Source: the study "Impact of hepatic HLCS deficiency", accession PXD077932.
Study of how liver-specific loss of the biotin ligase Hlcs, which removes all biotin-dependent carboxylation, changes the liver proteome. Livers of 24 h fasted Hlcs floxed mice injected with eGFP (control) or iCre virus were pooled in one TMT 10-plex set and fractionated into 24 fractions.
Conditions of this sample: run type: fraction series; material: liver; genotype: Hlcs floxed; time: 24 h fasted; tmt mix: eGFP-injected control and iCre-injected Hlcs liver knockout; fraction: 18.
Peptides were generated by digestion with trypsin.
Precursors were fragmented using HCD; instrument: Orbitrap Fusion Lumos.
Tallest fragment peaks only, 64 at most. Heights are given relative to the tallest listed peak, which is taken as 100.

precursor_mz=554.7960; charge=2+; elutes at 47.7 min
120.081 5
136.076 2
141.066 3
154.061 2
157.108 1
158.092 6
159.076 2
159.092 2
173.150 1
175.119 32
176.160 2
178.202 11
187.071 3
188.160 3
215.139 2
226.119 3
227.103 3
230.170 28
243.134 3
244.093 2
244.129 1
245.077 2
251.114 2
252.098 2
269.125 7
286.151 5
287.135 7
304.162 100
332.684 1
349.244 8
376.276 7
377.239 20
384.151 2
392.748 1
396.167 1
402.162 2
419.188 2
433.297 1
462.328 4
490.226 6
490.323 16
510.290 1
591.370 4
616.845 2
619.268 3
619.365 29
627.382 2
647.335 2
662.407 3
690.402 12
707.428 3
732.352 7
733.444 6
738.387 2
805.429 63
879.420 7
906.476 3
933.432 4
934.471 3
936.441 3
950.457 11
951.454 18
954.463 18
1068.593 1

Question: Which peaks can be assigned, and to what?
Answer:
y1 175.119
y2 304.162
y3 419.188
y4 490.226
y5 619.268
y6 732.352
b1 377.239
b2 490.323
b3 619.365
b4 690.402
b5 805.429
b6 934.471
y1-H2O 157.108
y1-NH3 158.092
y2-H2O 286.151
y2-NH3 287.135
y3-NH3 402.162
a1 349.244
a2 462.328
a3 591.370
a4 662.407
a6 906.476
int. AD-CO 159.076
int. AD 187.071
int. LE-CO 215.139
int. LE 243.134
int. DE 245.077
imm F 120.081
cleaved tag 230.170

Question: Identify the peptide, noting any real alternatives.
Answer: [+229.1629]-FLEADER
Posterior probability: 0.99

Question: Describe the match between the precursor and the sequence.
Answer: Computed m/z 554.7954, giving +1.0 ppm error.

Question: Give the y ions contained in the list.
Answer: y1, y2, y3, y4, y5 and y6.

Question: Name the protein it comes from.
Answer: Geranylgeranyl transferase type-2 subunit alpha (Rabggta, Q9JHK4), residues 135 to 141 (other genes whose proteins hold it: 1).

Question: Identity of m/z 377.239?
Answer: Peak m/z 377.239 -> b1: the first residue (F), charge 1+.